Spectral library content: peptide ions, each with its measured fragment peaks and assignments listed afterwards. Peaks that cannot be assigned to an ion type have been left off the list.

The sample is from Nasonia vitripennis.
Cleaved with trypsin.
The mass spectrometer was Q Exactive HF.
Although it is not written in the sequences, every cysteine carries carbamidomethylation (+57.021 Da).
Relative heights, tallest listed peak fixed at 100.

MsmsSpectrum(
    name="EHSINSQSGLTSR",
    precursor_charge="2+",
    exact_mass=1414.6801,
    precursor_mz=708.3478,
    data=[
    (110.072,15.5,"immonium H"),
    (175.120,7.4,"y1"),
    (239.112,4.9,"a2"),
    (249.098,59.5,"b2-H2O"),
    (267.108,80.3,"b2"),
    (336.130,39.0,"b3-H2O"),
    (354.141,28.9,"b3"),
    (363.198,4.6,"y3"),
    (449.212,5.7,"b4-H2O"),
    (533.299,6.5,"y5"),
    (563.261,9.1,"b5-H2O"),
    (620.332,19.4,"y6"),
    (643.821,17.9,"y12++"),
    (699.335,32.4,"precursor-H2O++"),
    (748.392,16.5,"y7"),
    (835.423,35.8,"y8"),
    (949.468,75.2,"y9"),
    (1062.560,34.7,"y10"),
    (1131.560,6.0,"y11-H2O"),
    (1149.586,100.0,"y11")
]
)
ID confidence: very high

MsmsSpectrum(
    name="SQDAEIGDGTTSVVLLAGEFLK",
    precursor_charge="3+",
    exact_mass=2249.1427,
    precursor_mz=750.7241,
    data=[
    (185.165,13.5,"internal VL-CO"),
    (187.071,12.8,"internal DA"),
    (213.159,12.0,"internal VL"),
    (216.097,31.2,"b2"),
    (260.196,19.8,"y2"),
    (316.113,20.3,"internal DAE"),
    (331.124,25.7,"b3"),
    (334.139,15.8,"internal GEF"),
    (402.160,14.9,"b4"),
    (407.264,21.2,"y3"),
    (531.203,30.3,"b5"),
    (536.310,11.5,"y4"),
    (593.328,92.2,"y5"),
    (626.273,10.0,"b6-H2O"),
    (644.286,25.4,"b6"),
    (664.365,100.0,"y6"),
    (777.449,81.4,"y7"),
    (890.533,71.6,"y8"),
    (989.603,66.9,"y9"),
    (1088.668,10.8,"y10"),
    (1144.463,18.6,"b12-H2O"),
    (1175.704,12.7,"y11"),
    (1243.540,10.3,"b13-H2O"),
    (1261.555,13.0,"b13"),
    (1360.615,11.6,"b14")
]
)
ID confidence: very high

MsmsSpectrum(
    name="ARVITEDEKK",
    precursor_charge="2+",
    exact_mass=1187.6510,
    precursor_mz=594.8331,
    data=[
    (84.081,26.2,"immonium K-NH3"),
    (129.102,100.0,"y1-H2O"),
    (130.086,17.3,"y1-NH3"),
    (147.113,45.3,"y1"),
    (211.119,5.3,"b2-NH3"),
    (240.135,13.6,"internal EK-H2O"),
    (258.143,3.7,"internal EK"),
    (275.208,27.4,"y2"),
    (386.241,14.6,"y3-H2O"),
    (404.248,17.0,"y3"),
    (440.297,5.6,"b4"),
    (519.279,5.4,"y4"),
    (585.828,23.5,"precursor-H2O++"),
    (670.387,13.2,"b6"),
    (749.368,4.2,"y6"),
    (785.414,66.6,"b7"),
    (886.458,4.9,"a8"),
    (914.454,66.7,"b8"),
    (961.528,4.6,"y8"),
    (1042.561,30.2,"b9")
]
)
ID confidence: very high

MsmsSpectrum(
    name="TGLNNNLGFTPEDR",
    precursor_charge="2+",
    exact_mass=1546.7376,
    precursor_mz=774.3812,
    data=[
    (120.081,57.2,"immonium F"),
    (175.119,41.8,"y1"),
    (290.145,12.6,"y2"),
    (516.240,60.0,"y4"),
    (597.259,13.5,"b6-NH3"),
    (617.288,33.1,"y5"),
    (764.356,17.5,"y6"),
    (821.377,100.0,"y7"),
    (934.462,28.2,"y8"),
    (1048.501,17.6,"y9"),
    (1162.546,13.1,"y10")
]
)
ID confidence: high